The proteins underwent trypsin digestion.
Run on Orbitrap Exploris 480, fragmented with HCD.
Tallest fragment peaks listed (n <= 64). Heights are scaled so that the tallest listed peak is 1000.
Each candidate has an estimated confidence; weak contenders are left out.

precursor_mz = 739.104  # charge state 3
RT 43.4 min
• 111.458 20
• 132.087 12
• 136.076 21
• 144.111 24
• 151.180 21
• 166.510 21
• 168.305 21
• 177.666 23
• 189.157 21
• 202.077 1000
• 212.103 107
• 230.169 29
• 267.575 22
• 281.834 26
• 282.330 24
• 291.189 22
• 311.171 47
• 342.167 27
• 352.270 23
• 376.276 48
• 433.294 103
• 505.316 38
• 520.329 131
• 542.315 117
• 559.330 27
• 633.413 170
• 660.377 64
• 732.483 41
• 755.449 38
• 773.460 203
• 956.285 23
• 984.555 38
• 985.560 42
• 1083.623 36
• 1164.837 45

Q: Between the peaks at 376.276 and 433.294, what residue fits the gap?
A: The gap amounts to 57.018; the matching residue is glycine (G) at residue mass 57.021.

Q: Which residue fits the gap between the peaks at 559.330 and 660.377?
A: Observed difference: 101.047. Matching residue: threonine (T). Residue mass: 101.048.

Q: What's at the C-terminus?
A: K (lysine).

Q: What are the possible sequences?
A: [+229.1629]-ELSTIPNVIEASVISGK[+229.1629] (high, 99%)

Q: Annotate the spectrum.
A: {"230.169": "tag ion", "311.171": "internal PNV", "376.276": "y1+", "433.294": "y2+", "520.329": "y3+", "559.330": "b3+", "633.413": "y4+", "660.377": "b4+", "732.483": "y5+", "755.449": "b5-H2O+", "773.460": "b5+", "984.555": "b7+", "985.560": "b7+ iso1", "1083.623": "b8+"}

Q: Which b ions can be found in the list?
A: b3, b4, b5, b7 and b8.

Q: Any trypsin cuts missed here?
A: None present.